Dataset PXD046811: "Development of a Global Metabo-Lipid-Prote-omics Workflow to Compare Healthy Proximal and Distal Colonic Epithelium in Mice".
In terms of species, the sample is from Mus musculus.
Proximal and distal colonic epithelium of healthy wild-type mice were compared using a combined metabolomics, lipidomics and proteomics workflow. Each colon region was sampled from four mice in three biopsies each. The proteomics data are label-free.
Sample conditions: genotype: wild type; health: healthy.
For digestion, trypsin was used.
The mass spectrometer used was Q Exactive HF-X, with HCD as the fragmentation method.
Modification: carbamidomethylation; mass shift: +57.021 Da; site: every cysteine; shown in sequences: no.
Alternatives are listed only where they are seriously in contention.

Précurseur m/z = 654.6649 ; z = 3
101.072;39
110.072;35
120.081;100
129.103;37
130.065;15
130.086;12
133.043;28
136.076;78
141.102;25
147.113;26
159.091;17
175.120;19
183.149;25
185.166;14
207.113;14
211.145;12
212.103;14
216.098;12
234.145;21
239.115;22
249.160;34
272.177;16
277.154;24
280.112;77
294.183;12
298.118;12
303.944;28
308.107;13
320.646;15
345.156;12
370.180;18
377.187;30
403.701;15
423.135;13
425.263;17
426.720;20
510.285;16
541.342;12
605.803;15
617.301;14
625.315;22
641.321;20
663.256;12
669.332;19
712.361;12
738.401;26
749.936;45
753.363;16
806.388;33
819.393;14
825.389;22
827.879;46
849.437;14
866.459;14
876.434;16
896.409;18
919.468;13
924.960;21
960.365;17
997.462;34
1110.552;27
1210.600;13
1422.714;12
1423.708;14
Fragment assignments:
110.07  immonium H
120.08  immonium F
129.10  y(1)-H2O
130.09  y(1)-NH3
147.11  y(1)
183.15  a(2)
211.15  b(2)
277.15  y(2)-NH3
294.18  y(2)
377.19  b(7)++
426.72  b(8)++
753.36  b(7)
819.39  y(15)++
825.39  y(7)
876.43  y(16)++
896.41  y(8)
924.96  y(17)++
997.46  y(9)
1110.55  y(10)
Proposed peptide: LPNFGSHVLTAAEMEAFK [0.99]
Modifications: none; Molecular formula: C89H136N22O26S; Calculated mass: 1960.9717 Da; Matched intensity: 34%; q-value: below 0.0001; Neutral mass: 1960.973 Da; Stretches of unproven order: F4-H7, A12-A16